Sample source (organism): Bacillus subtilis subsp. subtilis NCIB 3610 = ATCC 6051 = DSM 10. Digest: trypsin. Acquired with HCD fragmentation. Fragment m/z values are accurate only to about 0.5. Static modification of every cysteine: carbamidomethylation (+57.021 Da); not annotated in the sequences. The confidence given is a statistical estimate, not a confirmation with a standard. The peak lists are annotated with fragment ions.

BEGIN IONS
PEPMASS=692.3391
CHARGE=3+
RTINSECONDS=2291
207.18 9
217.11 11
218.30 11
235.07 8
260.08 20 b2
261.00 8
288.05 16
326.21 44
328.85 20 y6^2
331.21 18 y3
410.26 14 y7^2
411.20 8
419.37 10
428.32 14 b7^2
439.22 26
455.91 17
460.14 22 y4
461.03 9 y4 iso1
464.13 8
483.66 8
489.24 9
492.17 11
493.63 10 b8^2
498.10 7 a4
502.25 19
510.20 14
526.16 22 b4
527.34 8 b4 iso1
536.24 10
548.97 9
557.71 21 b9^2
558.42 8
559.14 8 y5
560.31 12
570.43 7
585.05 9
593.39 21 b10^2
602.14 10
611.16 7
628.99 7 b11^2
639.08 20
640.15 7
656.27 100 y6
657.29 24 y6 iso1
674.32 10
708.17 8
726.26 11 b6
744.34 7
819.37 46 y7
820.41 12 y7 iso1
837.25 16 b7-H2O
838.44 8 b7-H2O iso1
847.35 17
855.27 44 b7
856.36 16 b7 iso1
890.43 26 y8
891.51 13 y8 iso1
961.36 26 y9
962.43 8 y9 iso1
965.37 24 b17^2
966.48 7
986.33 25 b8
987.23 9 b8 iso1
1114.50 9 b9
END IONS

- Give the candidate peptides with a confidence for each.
  MQEHISEMQAAYPVEIAK, 0.99